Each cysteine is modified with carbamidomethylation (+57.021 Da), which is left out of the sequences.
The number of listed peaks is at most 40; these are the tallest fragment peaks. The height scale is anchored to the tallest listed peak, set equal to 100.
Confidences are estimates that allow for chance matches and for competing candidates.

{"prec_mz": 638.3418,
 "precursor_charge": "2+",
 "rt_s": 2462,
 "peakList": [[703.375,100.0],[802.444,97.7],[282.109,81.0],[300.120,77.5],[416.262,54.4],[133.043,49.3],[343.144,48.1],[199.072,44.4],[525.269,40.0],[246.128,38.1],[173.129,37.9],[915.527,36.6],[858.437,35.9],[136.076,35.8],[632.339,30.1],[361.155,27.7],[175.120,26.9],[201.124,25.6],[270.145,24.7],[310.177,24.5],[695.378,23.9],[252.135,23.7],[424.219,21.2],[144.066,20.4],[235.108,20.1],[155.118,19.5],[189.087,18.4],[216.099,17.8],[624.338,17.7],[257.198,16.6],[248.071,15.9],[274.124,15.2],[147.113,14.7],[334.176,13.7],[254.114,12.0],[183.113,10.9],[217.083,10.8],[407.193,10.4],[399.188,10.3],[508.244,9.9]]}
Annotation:
m/z 175.120: y1+
m/z 416.262: y4+
m/z 632.339: y6+
m/z 703.375: y7+
m/z 802.444: y8+
m/z 915.527: y9+
m/z 201.124: b2+
m/z 361.155: b3+
m/z 183.113: b2-H2O+
m/z 343.144: b3-H2O+
m/z 173.129: a2+
m/z 133.043: Imm-C(cam)
Peptide call: LSCLVATDVAAR (fairly confident) or VTCLVATDVAAR (doubtful)
Modifications: only the fixed ones
Molecular formula: C53H94N16O18S
Theoretical neutral mass: 1274.6653 Da
Precursor error: +3.0 ppm
Bonds covered: 7 of 11
Neutral mass: 1274.669 Da
Residues whose order the peaks leave open: L1-S2, T7-D8, V9-A11
Probable second peptide in the scan: DTTVYAVTNYK, charge 2, m/z 637.82; its peaks: y1+ 147.113, b2+ 217.083, y2+ 310.177, y3+ 424.219, y4+ 525.269, y5+ 624.338, y6+ 695.378, y7+ 858.437

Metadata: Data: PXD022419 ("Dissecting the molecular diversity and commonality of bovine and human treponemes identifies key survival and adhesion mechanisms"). Digested with trypsin. MS instrument: Q Exactive.